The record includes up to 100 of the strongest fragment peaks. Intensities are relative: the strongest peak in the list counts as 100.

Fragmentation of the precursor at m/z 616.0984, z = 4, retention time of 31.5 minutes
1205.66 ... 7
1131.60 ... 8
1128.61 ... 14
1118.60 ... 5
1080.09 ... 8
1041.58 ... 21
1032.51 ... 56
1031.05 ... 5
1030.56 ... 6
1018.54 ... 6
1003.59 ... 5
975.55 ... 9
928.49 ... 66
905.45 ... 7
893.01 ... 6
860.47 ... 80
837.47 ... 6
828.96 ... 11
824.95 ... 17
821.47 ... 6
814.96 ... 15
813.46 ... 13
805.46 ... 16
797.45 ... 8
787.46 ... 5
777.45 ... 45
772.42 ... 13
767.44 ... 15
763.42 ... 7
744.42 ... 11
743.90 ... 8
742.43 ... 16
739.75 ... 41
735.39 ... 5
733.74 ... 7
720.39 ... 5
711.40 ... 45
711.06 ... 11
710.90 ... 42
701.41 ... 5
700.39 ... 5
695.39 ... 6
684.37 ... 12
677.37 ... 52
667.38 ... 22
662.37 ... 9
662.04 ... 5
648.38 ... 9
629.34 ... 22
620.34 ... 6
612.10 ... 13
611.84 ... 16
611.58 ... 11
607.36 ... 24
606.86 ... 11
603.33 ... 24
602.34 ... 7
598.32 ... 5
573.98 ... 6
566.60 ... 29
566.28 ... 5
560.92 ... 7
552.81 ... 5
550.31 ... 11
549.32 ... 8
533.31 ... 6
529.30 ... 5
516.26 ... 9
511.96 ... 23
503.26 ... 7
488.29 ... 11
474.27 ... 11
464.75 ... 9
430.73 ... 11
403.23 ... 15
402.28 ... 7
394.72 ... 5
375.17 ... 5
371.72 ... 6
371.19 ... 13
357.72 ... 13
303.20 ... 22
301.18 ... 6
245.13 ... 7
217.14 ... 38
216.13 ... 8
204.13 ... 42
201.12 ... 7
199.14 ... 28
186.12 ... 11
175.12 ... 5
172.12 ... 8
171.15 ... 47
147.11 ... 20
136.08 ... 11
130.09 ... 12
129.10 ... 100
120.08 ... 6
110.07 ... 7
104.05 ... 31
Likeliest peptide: MIDRILADLSKTEGIKGSMVVGK
How sure: 99%
Modified residues: none | Mass error: +8.2 ppm | Protein match: Roadblock/LAMTOR2 domain-containing protein (MMP1714, Q6LWJ5) | Residues: 1-23 | Species: Methanococcus maripaludis | Precursor neutral mass: 2460.364 Da | Order not fixed by the main ion series: none
What each peak is:
104.05,imm M
129.10,y1-H2O
130.09,y1-NH3
147.11,y1
171.15,internal VV-CO
186.12,y2-H2O
199.14,internal VV
201.12,internal LS
204.13,y2
216.13,internal SK
217.14,a2
245.13,b2
303.20,y3
371.72,b6²⁺
375.17,internal GSMV
394.72,y8-NH3²⁺
402.28,y4
403.23,y8²⁺
464.75,b8²⁺
474.27,y14³⁺
488.29,y10²⁺
511.96,y15³⁺
516.26,b4
533.31,y5
550.31,y16³⁺
552.81,y11²⁺
573.98,y17³⁺
602.34,y6-H2O
603.33,y12²⁺
611.84,precursor-NH3⁴⁺
612.10,precursor-NH3⁴⁺ M+1
620.34,y6
629.34,b5
667.38,y13²⁺
677.37,y7
701.41,y20³⁺
710.90,y14²⁺
711.40,y14²⁺ M+1
720.39,b20³⁺
735.39,b13-NH3²⁺
739.75,y21³⁺
742.43,b6
743.90,b13²⁺
763.42,b14-H2O²⁺
767.44,y15²⁺
772.42,b14²⁺
777.45,y22³⁺
787.46,y8-H2O
805.46,y8
813.46,b7
824.95,y16²⁺
828.96,b15²⁺
860.47,y17²⁺
893.01,b16²⁺
928.49,b8
1041.58,b9
1080.09,b20²⁺
1128.61,b10
1205.66,y12

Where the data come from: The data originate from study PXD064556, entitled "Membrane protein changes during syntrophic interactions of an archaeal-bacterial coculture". The study's record names Nitratidesulfovibrio vulgaris str. Hildenborough and Methanococcus maripaludis S2. The sample: treatment: monoculture; material: whole cells; medium: CCMA medium, anaerobic, 37 °C; time: stationary phase. Digestion was done with trypsin. Fragmentation by HCD; spectra measured on Orbitrap Exploris 480.